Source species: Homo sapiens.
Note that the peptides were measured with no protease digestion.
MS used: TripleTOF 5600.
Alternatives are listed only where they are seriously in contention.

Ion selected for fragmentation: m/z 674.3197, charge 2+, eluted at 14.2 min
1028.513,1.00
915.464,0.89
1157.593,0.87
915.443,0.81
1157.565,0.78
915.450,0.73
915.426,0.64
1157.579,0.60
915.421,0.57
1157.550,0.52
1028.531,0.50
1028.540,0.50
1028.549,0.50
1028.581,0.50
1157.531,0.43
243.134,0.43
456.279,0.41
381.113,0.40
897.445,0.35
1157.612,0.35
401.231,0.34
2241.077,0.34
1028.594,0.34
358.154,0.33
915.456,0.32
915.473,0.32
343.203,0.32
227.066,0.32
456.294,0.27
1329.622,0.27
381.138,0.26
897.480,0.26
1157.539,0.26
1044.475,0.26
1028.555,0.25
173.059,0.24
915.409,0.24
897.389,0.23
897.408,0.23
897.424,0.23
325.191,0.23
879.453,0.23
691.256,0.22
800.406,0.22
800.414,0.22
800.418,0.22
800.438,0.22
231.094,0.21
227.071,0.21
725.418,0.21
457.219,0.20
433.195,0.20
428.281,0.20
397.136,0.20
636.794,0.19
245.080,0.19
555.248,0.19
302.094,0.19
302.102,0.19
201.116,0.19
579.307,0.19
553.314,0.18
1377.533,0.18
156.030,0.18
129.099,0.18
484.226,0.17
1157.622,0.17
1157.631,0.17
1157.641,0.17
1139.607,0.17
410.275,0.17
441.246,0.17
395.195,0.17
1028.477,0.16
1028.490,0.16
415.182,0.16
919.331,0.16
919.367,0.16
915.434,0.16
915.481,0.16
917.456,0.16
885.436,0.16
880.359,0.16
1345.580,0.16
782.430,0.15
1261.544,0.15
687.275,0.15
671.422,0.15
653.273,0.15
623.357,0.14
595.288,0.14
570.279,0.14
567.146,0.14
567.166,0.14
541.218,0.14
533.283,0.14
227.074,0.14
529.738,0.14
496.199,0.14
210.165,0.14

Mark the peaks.
173.059: y2-H2O; 210.165: b2-H2O; 302.102: y3-H2O; 325.191: b3-H2O; 343.203: b3; 415.182: y4-H2O; 428.281: a4; 433.195: y4; 456.279: b4; 553.314: b5-NH3; 570.279: b10-H2O 2+; 636.794: b11 2+; 800.414: b7; 897.424: b8-H2O; 915.443: b8; 1028.531: b9; 1157.565: b10

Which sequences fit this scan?
1) KVDINTEDLEDG | 99%

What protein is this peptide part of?
Filamin-A (FLNA, P21333), residues 2089 to 2100.

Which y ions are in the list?
y4.